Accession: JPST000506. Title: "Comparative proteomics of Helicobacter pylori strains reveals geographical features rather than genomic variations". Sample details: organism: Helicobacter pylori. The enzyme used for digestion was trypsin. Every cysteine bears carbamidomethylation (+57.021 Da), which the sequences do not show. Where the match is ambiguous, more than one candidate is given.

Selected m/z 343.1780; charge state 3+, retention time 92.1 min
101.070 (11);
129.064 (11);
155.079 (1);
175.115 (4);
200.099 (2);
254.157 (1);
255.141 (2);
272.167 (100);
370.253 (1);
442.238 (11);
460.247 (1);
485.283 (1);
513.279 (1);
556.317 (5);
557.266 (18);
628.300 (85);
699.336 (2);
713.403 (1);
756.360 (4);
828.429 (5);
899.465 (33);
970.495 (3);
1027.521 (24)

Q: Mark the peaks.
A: 272.167 = y2 | 899.465 = y8 | 1027.521 = precursor | 442.238 = int. DAVR | 129.064 = b2 | 101.070 = a2 | 828.429 = y7 | 756.360 = b8 | 175.115 = y1 | 970.495 = y9 | 255.141 = y2-NH3 | 200.099 = b3 | 254.157 = y2-H2O | 713.403 = y6

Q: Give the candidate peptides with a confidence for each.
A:
1. GAADAVRDPR | 0.99